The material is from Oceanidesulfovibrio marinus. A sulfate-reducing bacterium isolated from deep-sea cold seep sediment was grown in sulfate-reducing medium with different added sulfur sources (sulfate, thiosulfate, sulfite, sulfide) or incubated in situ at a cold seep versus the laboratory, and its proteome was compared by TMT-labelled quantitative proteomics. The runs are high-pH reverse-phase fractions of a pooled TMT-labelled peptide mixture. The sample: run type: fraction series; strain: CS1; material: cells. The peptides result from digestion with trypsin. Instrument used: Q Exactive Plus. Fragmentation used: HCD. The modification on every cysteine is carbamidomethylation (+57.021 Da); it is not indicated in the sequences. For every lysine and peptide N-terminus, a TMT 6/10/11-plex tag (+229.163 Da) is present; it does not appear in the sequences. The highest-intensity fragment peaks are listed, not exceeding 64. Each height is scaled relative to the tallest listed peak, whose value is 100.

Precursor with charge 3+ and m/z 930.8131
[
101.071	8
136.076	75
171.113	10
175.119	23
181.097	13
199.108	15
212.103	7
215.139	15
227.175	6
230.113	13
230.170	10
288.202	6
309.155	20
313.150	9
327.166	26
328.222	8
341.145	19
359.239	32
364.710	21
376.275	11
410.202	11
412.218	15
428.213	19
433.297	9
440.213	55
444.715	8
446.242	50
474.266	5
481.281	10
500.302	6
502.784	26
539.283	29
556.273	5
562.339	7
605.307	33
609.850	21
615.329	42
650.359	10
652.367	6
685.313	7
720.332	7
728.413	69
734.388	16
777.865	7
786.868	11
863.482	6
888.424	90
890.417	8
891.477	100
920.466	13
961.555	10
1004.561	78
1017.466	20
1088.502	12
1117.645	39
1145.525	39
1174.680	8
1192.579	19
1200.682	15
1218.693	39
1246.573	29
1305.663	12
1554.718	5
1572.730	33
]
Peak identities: 101.071 [Imm-Q]; 136.076 [Imm-Y]; 171.113 [int(TP-CO)]; 175.119 [y1]; 181.097 [int(TP-H2O)]; 199.108 [int(TP)]; 212.103 [int(TQ-H2O)]; 215.139 [int(LT)]; 227.175 [int(LL)]; 230.113 [int(TQ)]; 230.170 [tag ion]; 288.202 [y2]; 309.155 [int(PTQ-H2O)]; 327.166 [int(PTQ)]; 328.222 [int(LLT)]; 359.239 [y3]; 428.213 [int(AQDL)]; 444.715 [y8(2+)]; 474.266 [y4]; 500.302 [b3]; 556.273 [int(PTQTGA)]; 605.307 [y5]; 615.329 [b4]; 720.332 [y6]; 728.413 [b5]; 777.865 [y15-H2O(2+)]; 786.868 [y15(2+)]; 863.482 [a6]; 888.424 [y8]; 891.477 [b6]; 1004.561 [b7]; 1017.466 [y9]; 1088.502 [y10]; 1117.645 [b8]; 1145.525 [y11]; 1200.682 [b9-H2O]; 1218.693 [b9]; 1246.573 [y12]; 1554.718 [y15-H2O]; 1572.730 [y15]
Assignment: AAQDLYLLTPTQTGAEPADMDALR
Estimated probability: 0.99
PTMs: only the fixed ones
Molecular formula: C118[13C]4H197N30[15N]O41S
Bonds covered: 18 of 23
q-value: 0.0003
Measured neutral mass: 2789.417 Da
Stretches of unproven order: A1-Q3, P10-Q12, P17-A18